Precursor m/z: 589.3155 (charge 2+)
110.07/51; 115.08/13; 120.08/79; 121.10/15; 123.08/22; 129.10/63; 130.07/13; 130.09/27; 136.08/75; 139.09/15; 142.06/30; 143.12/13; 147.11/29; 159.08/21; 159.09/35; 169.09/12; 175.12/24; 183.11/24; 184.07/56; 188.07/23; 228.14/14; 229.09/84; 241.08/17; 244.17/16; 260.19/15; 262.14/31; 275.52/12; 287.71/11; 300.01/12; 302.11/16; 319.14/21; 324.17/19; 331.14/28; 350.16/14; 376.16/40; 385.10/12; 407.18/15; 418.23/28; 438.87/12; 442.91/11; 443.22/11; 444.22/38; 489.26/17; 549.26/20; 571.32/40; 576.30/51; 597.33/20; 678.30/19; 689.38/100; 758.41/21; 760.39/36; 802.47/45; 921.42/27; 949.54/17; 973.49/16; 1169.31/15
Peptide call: (+57.02)-GNFILSAGVDK, leaning, 70%
Fragment matches: {"689.38": "y7", "229.09": "b2", "120.08": "imm(F)", "129.10": "y1-18", "576.30": "y6", "802.47": "y8", "376.16": "b3", "760.39": "b7", "262.14": "y2", "147.11": "y1", "418.23": "y4", "130.09": "y1-17", "949.54": "y9", "489.26": "y5", "228.14": "int. AGV"}

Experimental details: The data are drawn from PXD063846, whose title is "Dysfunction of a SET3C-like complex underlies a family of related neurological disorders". Taxon: Mus musculus. Experimental condition: strain: Flp-In T-REx 293; material: cells; genotype: TBLR1 knockout; treatment: bait: wild-type TBLR1-mCherry. For digestion, trypsin was used. Fragmentation was done with HCD.